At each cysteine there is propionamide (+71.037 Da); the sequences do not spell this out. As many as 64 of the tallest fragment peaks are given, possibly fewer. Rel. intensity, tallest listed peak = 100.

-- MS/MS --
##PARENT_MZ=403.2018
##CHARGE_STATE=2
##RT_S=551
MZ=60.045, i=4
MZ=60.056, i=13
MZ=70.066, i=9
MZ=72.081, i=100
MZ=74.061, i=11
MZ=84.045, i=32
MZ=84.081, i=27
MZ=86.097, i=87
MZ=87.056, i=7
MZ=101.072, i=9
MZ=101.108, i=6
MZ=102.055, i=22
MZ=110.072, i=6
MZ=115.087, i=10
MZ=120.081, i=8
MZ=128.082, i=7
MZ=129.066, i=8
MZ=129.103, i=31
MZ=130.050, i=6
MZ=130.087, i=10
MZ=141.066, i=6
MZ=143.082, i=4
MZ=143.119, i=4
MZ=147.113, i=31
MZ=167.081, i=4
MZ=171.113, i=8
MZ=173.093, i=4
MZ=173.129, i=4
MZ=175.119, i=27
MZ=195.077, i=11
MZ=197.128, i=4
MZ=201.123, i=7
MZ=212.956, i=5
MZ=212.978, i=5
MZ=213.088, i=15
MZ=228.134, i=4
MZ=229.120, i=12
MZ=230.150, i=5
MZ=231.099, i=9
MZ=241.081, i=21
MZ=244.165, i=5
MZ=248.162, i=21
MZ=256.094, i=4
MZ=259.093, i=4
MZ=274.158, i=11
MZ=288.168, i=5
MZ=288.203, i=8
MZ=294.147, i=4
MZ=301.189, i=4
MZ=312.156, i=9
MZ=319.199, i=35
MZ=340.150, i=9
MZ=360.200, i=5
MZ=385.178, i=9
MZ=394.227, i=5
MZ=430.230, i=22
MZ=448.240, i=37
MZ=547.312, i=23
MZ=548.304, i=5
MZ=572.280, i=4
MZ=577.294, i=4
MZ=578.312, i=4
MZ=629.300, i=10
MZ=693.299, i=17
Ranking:
1. EEVEATK [99%]
Modified residues: none; Matched intensity: 57%; Bond coverage: 5 of 6; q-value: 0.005; Observed mass: 804.389 Da; Residues whose order the peaks leave open: none
Fragment ions: 72.081 [immonium V] | 74.061 [immonium T] | 84.045 [immonium E-H2O] | 84.081 [immonium K-NH3] | 101.108 [immonium K] | 102.055 [a1] | 129.103 [y1-H2O] | 130.087 [y1-NH3] | 147.113 [y1] | 173.093 [internal AT] | 201.123 [internal EV-CO] | 229.120 [internal EV] | 230.150 [y2-H2O] | 231.099 [a2] | 241.081 [b2-H2O] | 248.162 [y2] | 259.093 [b2] | 274.158 [y5++] | 301.189 [y3-H2O] | 319.199 [y3] | 340.150 [b3-H2O] | 430.230 [y4-H2O] | 448.240 [y4] | 547.312 [y5]

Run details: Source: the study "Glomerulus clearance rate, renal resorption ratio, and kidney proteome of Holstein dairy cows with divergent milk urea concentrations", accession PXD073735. The material is from Bos taurus. Sample details: strain: German Holstein; material: kidney cortex and medulla; medium: total mixed ration, 15% crude protein. Protease used: trypsin. Instrument used: Q Exactive HF.